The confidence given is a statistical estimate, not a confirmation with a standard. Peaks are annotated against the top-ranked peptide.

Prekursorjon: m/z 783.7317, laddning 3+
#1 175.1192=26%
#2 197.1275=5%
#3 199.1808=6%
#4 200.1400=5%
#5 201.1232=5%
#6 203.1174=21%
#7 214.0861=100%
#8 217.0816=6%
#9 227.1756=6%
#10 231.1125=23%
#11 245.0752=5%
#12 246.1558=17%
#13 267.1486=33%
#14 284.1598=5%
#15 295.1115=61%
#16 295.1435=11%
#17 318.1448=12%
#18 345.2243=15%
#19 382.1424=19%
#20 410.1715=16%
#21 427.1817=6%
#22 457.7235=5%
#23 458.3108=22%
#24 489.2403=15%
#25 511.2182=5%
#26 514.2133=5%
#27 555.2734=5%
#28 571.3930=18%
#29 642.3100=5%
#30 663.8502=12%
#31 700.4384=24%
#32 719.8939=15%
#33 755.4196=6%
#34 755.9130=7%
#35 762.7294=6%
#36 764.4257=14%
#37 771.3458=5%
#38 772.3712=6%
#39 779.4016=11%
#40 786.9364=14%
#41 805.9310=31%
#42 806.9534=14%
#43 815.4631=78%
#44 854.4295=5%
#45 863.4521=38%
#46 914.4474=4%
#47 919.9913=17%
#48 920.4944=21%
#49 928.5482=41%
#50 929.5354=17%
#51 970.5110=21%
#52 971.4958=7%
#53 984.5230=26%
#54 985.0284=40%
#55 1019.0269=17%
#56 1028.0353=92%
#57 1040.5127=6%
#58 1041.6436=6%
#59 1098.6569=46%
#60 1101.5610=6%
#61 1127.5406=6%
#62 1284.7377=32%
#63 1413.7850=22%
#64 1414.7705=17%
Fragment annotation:
y_1: 175.12
y_2: 246.16
y_3: 345.22
y_4: 458.31
y_5: 571.39
y_6: 700.44
y_7: 815.46
y_8: 928.55
y_9: 1041.64
y_10: 1098.66
y_11: 1284.74
y_12: 1413.79
y_14^2: 806.95
y_17^2: 984.52
y_18^2: 1028.04
y_19^2: 1101.56
b_2: 295.11
b_3: 382.14
y_18-H2O^2: 1019.03
b_2-CH4SO: 231.11
b_3-CH4SO: 318.14
int(LI-CO): 199.18
int(AK): 200.14
int(DE-CO): 217.08
int(LI): 227.18
int(DE): 245.08
int(PEEA): 427.18
y_17^2 iso1: 985.03
Peptide call: FM(ox)SPEEAKEWGLIDEILVAR (confidence 0.99)
PTMs: oxidation on M2; Mass error: +0.4 ppm; Share of listed intensity explained: 57%; Protein match: ATP-dependent Clp protease proteolytic subunit (clpP, A1B1H6); Protein positions: 183-202; Species: Paracoccus denitrificans; Order not shown by the fragments: P4-E6, A7-K8

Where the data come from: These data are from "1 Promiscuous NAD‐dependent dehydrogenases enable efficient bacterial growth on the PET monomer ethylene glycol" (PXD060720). The sample was taken from Paracoccus denitrificans SD1. The study asks which enzymes let Paracoccus denitrificans grow on the PET monomer ethylene glycol. Label-free whole-cell proteomics compared cells grown on ethylene glycol with cells grown on glyoxylate, and also profiled laboratory-evolved strains grown on ethylene glycol. Sample conditions: material: cells. Proteolysis: trypsin. Instrument and fragmentation method: Orbitrap Exploris 480, HCD.